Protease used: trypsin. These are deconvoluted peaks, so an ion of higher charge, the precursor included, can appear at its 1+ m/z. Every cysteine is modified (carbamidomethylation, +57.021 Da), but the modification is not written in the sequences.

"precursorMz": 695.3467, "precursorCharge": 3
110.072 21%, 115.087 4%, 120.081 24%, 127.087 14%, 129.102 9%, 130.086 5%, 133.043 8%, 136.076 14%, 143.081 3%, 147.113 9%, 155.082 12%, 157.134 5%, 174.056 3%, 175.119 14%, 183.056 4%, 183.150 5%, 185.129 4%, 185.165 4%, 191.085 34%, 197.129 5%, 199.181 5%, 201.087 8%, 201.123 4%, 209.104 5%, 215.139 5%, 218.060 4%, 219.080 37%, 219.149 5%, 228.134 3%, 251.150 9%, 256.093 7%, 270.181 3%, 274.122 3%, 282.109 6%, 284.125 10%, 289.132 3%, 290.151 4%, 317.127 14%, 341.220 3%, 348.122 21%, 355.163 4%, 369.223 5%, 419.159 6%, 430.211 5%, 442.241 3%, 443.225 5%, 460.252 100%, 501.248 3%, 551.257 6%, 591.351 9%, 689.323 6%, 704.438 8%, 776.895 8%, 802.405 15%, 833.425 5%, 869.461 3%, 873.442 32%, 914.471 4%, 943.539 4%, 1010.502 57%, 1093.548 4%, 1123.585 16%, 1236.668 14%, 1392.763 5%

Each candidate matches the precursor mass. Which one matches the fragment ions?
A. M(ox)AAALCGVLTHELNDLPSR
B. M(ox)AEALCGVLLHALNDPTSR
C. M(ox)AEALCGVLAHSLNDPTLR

B fits best. Count the b and y ions that match: 2 for A, 13 for B and 9 for C.

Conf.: 99%
Ions assigned:
- y4, 460.252
- y9, 1010.502
- b2, 219.080
- a2, 191.085
- y8, 873.442
- b3, 348.122
- immonium H, 110.072
- y10, 1123.585
- y7, 802.405
- y11, 1236.668
- y1, 175.119
- int. CGV, 317.127
- b2-CH4SO, 155.082
- b3-CH4SO, 284.125
- int. LH, 251.150
- immonium C(cam), 133.043
- y14(2+), 776.895
- int. AE, 201.087
- b4, 419.159
- y6, 689.323
- int. AL-CO, 157.134
- y4-NH3, 443.225
- int. HA, 209.104
- y13, 1392.763
- int. LCGV, 430.211
- int. AL, 185.129
- b4-CH4SO, 355.163
- int. CG, 218.060
- int. LN, 228.134
- y4-H2O, 442.241
- int. LC, 274.122
- int. GVL, 270.181